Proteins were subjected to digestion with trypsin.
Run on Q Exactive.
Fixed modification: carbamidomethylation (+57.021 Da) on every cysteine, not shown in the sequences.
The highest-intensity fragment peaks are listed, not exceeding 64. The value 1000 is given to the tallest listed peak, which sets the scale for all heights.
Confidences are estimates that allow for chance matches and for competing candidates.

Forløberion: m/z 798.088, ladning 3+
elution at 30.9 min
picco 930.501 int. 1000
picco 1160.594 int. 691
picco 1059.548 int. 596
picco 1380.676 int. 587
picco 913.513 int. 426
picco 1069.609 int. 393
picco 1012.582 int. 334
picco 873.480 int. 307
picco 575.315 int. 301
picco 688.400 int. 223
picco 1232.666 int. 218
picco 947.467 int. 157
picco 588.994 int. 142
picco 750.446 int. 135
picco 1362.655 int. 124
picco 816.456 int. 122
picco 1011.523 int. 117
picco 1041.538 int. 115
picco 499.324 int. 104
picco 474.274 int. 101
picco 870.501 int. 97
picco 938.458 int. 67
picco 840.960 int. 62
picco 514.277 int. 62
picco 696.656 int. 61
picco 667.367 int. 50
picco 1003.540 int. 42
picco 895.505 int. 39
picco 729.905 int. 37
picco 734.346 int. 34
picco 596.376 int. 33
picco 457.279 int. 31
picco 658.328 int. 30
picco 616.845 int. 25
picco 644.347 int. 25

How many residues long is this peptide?
23 residues long.

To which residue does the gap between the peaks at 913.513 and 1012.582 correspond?
The peaks are 99.069 apart, matching valine (V) with residue mass 99.068.

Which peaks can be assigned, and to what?
474.27 y4; 499.32 b5; 575.32 y5; 596.38 b6; 616.85 b12^2; 667.37 b13^2; 688.40 y6; 750.45 b8; 816.46 y7; 873.48 y8; 895.51 b9-H2O; 913.51 b9; 930.50 y9; 938.46 y18-H2O^2; 947.47 y18^2; 1012.58 b10; 1041.54 y10-H2O; 1059.55 y10; 1069.61 b11; 1160.59 y11; 1232.67 b12; 1362.66 y13-H2O; 1380.68 y13

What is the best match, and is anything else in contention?
KLIGSPPGYVGYTEGGQLTEAVR
Chance of being right: 0.99

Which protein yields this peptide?
Chaperone protein ClpC1, chloroplastic (CLPC1, Q9FI56), residues 685 to 707; number of other genes with the same peptide: 4.

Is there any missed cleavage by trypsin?
1, namely after K1.